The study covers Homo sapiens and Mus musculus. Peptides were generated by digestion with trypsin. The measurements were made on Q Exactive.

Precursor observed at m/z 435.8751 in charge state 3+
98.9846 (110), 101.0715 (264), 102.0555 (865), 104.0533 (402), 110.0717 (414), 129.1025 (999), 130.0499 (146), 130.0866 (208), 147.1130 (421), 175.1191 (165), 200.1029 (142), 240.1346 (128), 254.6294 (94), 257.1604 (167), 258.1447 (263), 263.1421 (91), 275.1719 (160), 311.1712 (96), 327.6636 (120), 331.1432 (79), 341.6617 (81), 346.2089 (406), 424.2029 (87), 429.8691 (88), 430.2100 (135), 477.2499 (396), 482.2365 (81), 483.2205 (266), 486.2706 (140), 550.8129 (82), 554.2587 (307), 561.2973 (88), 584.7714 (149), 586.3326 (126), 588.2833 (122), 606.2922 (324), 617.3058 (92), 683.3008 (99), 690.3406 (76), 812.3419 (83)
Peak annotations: 147.1130: y1+ +K, 275.1719: y2+ +Q, 346.2089: y3+ +A, 477.2499: y4+ +M, 606.2922: y5+ +E, 200.1029: b2+ +QA, 129.1025: y1-H2O+, 130.0866: y1-NH3+, 257.1604: y2-H2O+, 258.1447: y2-NH3+, 588.2833: y5-H2O+, 311.1712: b3-NH3+, 482.2365: b5-H2O+, 483.2205: b5-NH3+, 554.2587: b6-NH3+, 683.3008: b7-NH3+, 341.6617: b7-H2O++, 812.3419: b8-NH3+, 101.0715: a1+, 429.8691: prec-H2O+++, 331.1432: int(MAQ), 102.0555: Imm-E, 104.0533: Imm-M
Suggested sequence: QAKGDAEEMAQK (99%)
PTMs: none
Theoretical neutral mass: 1304.6031 Da
Share of listed intensity explained: 74%
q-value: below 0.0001
Protein's organism: Homo sapiens
Observed mass: 1304.603 Da